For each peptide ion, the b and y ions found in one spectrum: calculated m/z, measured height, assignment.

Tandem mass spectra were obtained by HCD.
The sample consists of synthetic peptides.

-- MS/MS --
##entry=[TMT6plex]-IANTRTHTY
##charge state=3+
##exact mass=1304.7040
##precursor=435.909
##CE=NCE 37
* <mz>182.081</mz><i>100</i> "y1"
* <mz>283.129</mz><i>29</i> "y2"
* <mz>343.254</mz><i>53</i> "b1"
* <mz>393.245</mz><i>71</i> "b5(2+)"
* <mz>414.291</mz><i>41</i> "b2"
* <mz>443.769</mz><i>46</i> "b6(2+)"
* <mz>512.298</mz><i>90</i> "b7(2+)"
* <mz>528.334</mz><i>30</i> "b3"
* <mz>562.822</mz><i>6</i> "b8(2+)"
* <mz>629.382</mz><i>20</i> "b4"
* <mz>886.531</mz><i>17</i> "b6"
* <mz>963.464</mz><i>14</i> "y8"

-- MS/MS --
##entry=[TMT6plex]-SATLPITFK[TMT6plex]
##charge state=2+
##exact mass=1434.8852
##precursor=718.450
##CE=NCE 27
* <mz>317.202</mz><i>13</i> "b1"
* <mz>376.276</mz><i>20</i> "y1"
* <mz>388.239</mz><i>17</i> "b2"
* <mz>417.768</mz><i>2</i> "y5(2+)"
* <mz>489.287</mz><i>32</i> "b3"
* <mz>523.344</mz><i>12</i> "y2"
* <mz>602.371</mz><i>100</i> "b4"
* <mz>624.392</mz><i>18</i> "y3"
* <mz>699.424</mz><i>2</i> "b5"
* <mz>737.476</mz><i>4</i> "y4"
* <mz>812.508</mz><i>9</i> "b6"
* <mz>834.529</mz><i>94</i> "y5"
* <mz>913.556</mz><i>6</i> "b7"
* <mz>947.613</mz><i>10</i> "y6"
* <mz>1048.660</mz><i>8</i> "y7"
* <mz>1060.624</mz><i>3</i> "b8"
* <mz>1119.698</mz><i>6</i> "y8"

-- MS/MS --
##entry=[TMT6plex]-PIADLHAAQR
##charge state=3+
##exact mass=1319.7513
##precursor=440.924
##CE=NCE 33
* <mz>175.119</mz><i>13</i> "y1"
* <mz>291.659</mz><i>71</i> "y5(2+)"
* <mz>303.178</mz><i>4</i> "y2"
* <mz>348.201</mz><i>28</i> "y6(2+)"
* <mz>374.215</mz><i>27</i> "y3"
* <mz>405.714</mz><i>1</i> "y7(2+)"
* <mz>438.761</mz><i>13</i> "b6(2+)"
* <mz>440.307</mz><i>11</i> "b2"
* <mz>445.252</mz><i>100</i> "y4"
* <mz>474.279</mz><i>5</i> "b7(2+)"
* <mz>509.798</mz><i>2</i> "b8(2+)"
* <mz>511.344</mz><i>8</i> "b3"
* <mz>582.311</mz><i>21</i> "y5"
* <mz>626.371</mz><i>96</i> "b4"
* <mz>695.395</mz><i>2</i> "y6"
* <mz>739.455</mz><i>29</i> "b5"
* <mz>810.422</mz><i>2</i> "y7"
* <mz>881.459</mz><i>3</i> "y8"

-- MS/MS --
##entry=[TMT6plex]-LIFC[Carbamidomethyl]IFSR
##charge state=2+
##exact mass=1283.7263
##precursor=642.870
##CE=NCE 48
* <mz>175.119</mz><i>64</i> "y1"
* <mz>262.151</mz><i>15</i> "y2"
* <mz>343.254</mz><i>100</i> "b1"
* <mz>409.219</mz><i>13</i> "y3"
* <mz>456.338</mz><i>100</i> "b2"
* <mz>522.303</mz><i>10</i> "y4"
* <mz>603.407</mz><i>75</i> "b3"
* <mz>682.334</mz><i>8</i> "y5"
* <mz>763.437</mz><i>40</i> "b4"
* <mz>829.403</mz><i>13</i> "y6"
* <mz>876.521</mz><i>6</i> "b5"
* <mz>942.487</mz><i>10</i> "y7"

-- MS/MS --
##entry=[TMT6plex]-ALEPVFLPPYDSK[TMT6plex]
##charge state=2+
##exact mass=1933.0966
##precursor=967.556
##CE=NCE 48
* <mz>301.207</mz><i>100</i> "b1"
* <mz>376.276</mz><i>10</i> "y1"
* <mz>414.291</mz><i>53</i> "b2"
* <mz>463.308</mz><i>37</i> "y2"
* <mz>543.334</mz><i>55</i> "b3"
* <mz>578.335</mz><i>7</i> "y3"
* <mz>640.387</mz><i>19</i> "b4"
* <mz>739.455</mz><i>14</i> "b5"
* <mz>741.398</mz><i>3</i> "y4"
* <mz>838.451</mz><i>12</i> "y5"
* <mz>886.524</mz><i>5</i> "b6"
* <mz>935.504</mz><i>12</i> "y6"

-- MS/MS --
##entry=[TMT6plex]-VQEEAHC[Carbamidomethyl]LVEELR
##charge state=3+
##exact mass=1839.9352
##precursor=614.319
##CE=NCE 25
* <mz>175.119</mz><i>15</i> "y1"
* <mz>288.203</mz><i>87</i> "y2"
* <mz>329.239</mz><i>4</i> "b1"
* <mz>417.246</mz><i>13</i> "y3"
* <mz>459.739</mz><i>7</i> "y7(2+)"
* <mz>462.243</mz><i>83</i> "b6(2+)"
* <mz>528.269</mz><i>100</i> "y8(2+)"
* <mz>542.258</mz><i>93</i> "b7(2+)"
* <mz>546.288</mz><i>33</i> "y4"
* <mz>563.787</mz><i>61</i> "y9(2+)"
* <mz>586.340</mz><i>24</i> "b3"
* <mz>598.800</mz><i>63</i> "b8(2+)"
* <mz>628.309</mz><i>11</i> "y10(2+)"
* <mz>645.357</mz><i>54</i> "y5"
* <mz>648.334</mz><i>39</i> "b9(2+)"
* <mz>712.856</mz><i>37</i> "b10(2+)"
* <mz>715.382</mz><i>63</i> "b4"
* <mz>756.859</mz><i>4</i> "y12(2+)"
* <mz>758.441</mz><i>70</i> "y6"
* <mz>777.377</mz><i>100</i> "b11(2+)"
* <mz>786.419</mz><i>78</i> "b5"
* <mz>833.919</mz><i>13</i> "b12(2+)"
* <mz>918.471</mz><i>91</i> "y7"
* <mz>923.478</mz><i>11</i> "b6"
* <mz>1055.530</mz><i>9</i> "y8"

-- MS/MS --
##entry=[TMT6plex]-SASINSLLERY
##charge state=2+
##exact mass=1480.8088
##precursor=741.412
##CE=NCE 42
* <mz>182.081</mz><i>6</i> "y1"
* <mz>317.202</mz><i>32</i> "b1"
* <mz>338.182</mz><i>35</i> "y2"
* <mz>388.239</mz><i>25</i> "b2"
* <mz>467.225</mz><i>6</i> "y3"
* <mz>475.271</mz><i>61</i> "b3"
* <mz>580.309</mz><i>7</i> "y4"
* <mz>588.355</mz><i>48</i> "b4"
* <mz>650.875</mz><i>9</i> "b10(2+)"
* <mz>693.393</mz><i>7</i> "y5"
* <mz>702.398</mz><i>69</i> "b5"
* <mz>780.425</mz><i>12</i> "y6"
* <mz>789.430</mz><i>100</i> "b6"
* <mz>894.468</mz><i>12</i> "y7"
* <mz>902.514</mz><i>42</i> "b7"
* <mz>1007.552</mz><i>8</i> "y8"
* <mz>1015.599</mz><i>10</i> "b8"
* <mz>1094.584</mz><i>14</i> "y9"
* <mz>1144.641</mz><i>15</i> "b9"
* <mz>1165.621</mz><i>25</i> "y10"

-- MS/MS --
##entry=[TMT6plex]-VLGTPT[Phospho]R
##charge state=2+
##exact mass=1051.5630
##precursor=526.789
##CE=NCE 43
* <mz>175.119</mz><i>69</i> "y1"
* <mz>329.239</mz><i>100</i> "b1"
* <mz>442.323</mz><i>45</i> "b2"
* <mz>499.344</mz><i>85</i> "b3"
* <mz>600.392</mz><i>74</i> "b4"

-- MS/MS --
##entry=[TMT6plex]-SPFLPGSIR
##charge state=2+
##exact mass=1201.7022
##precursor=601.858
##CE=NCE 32
* <mz>175.119</mz><i>36</i> "y1"
* <mz>288.203</mz><i>4</i> "y2"
* <mz>317.202</mz><i>79</i> "b1"
* <mz>375.235</mz><i>1</i> "y3"
* <mz>432.257</mz><i>1</i> "y4"
* <mz>443.761</mz><i>2</i> "y8(2+)"
* <mz>529.309</mz><i>27</i> "y5"
* <mz>561.323</mz><i>20</i> "b3"
* <mz>642.393</mz><i>7</i> "y6"
* <mz>674.407</mz><i>65</i> "b4"
* <mz>789.462</mz><i>6</i> "y7"
* <mz>828.482</mz><i>6</i> "b6"
* <mz>886.515</mz><i>100</i> "y8"
* <mz>915.514</mz><i>19</i> "b7"
* <mz>1028.598</mz><i>11</i> "b8"

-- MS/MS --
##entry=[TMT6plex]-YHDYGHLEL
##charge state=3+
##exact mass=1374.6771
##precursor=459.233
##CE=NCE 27
* <mz>132.102</mz><i>9</i> "y1"
* <mz>261.145</mz><i>3</i> "y2"
* <mz>265.650</mz><i>16</i> "b2(2+)"
* <mz>323.163</mz><i>15</i> "b3(2+)"
* <mz>374.229</mz><i>1</i> "y3"
* <mz>393.234</mz><i>7</i> "b1"
* <mz>404.695</mz><i>2</i> "b4(2+)"
* <mz>433.206</mz><i>4</i> "b5(2+)"
* <mz>501.735</mz><i>100</i> "b6(2+)"
* <mz>530.292</mz><i>3</i> "b2"
* <mz>558.277</mz><i>16</i> "b7(2+)"
* <mz>568.309</mz><i>2</i> "y5"
* <mz>622.799</mz><i>15</i> "b8(2+)"
* <mz>645.319</mz><i>8</i> "b3"
* <mz>731.372</mz><i>2</i> "y6"
* <mz>808.383</mz><i>3</i> "b4"
* <mz>846.399</mz><i>3</i> "y7"
* <mz>865.404</mz><i>12</i> "b5"
* <mz>1002.463</mz><i>1</i> "b6"